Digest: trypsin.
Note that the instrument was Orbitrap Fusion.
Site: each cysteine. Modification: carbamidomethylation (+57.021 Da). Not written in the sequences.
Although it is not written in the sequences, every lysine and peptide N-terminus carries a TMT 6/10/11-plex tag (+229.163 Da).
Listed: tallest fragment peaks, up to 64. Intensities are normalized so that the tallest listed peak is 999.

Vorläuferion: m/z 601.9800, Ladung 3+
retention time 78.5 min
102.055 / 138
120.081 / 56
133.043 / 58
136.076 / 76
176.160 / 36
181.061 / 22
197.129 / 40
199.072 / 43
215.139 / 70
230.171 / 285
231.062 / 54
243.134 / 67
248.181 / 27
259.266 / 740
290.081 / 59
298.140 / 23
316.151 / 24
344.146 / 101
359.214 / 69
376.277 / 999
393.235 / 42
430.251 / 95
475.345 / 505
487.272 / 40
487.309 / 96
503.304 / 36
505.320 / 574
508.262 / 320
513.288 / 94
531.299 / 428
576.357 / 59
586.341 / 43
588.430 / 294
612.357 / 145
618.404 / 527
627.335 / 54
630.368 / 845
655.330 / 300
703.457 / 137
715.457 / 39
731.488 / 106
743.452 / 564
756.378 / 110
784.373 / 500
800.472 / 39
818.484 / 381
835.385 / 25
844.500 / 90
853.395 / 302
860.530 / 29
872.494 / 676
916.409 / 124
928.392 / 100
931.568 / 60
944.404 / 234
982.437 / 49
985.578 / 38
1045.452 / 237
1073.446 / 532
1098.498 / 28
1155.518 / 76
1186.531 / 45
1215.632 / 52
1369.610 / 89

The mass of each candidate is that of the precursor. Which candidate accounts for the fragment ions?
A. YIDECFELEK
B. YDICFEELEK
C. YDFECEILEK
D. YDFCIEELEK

Best fit: C

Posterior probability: 99%
Fragment matches: immonium E at 102.055, immonium F at 120.081, immonium C(cam) at 133.043, immonium Y at 136.076, whole tag at 230.171, y1 at 376.277, b1 at 393.235, y2-H2O at 487.309, y2 at 505.320, b2 at 508.262, y3 at 618.404, a3 at 627.335, b3 at 655.330, y4 at 731.488, a4 at 756.378, b4 at 784.373, y5 at 860.530, a5 at 916.409, b5 at 944.404, a6 at 1045.452, b6 at 1073.446, b7 at 1186.531